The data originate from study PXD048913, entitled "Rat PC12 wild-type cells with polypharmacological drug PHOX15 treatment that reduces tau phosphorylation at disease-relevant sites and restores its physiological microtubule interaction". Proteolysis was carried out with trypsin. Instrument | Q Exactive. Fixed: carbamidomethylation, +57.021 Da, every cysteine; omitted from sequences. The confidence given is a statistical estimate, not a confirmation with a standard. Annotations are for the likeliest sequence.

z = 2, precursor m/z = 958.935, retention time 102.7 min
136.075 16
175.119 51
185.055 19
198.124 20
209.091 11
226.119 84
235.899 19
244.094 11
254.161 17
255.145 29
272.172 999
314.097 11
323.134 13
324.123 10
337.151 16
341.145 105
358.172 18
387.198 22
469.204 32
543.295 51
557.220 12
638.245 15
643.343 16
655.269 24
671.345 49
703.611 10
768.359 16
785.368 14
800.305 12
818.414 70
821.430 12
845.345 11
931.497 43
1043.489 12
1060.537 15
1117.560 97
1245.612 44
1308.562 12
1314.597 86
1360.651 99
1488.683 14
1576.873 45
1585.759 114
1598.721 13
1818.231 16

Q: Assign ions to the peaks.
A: y1 = 175.119; b2-H2O = 185.055; internal PQ-CO = 198.124; internal PQ = 226.119; internal QD = 244.094; y2-H2O = 254.161; y2-NH3 = 255.145; y2 = 272.172; b3-H2O = 314.097; internal PQD = 341.145; y3 = 387.198; internal PQDQ = 469.204; b5 = 557.220; internal PQDQGE = 655.269; y6 = 671.345; b7 = 800.305; y7 = 818.414; y8 = 931.497; y9 = 1060.537; y10 = 1117.560; y11 = 1245.612; y12 = 1360.651; y14 = 1585.759

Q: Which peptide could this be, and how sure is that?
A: N[Deamidated]SEPQDQGELFQGVDPR, 98%

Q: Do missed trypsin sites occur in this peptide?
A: There are none.

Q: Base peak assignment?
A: At m/z 272.172 the ion is y2, which denotes the last 2 residues (PR), charge 1+.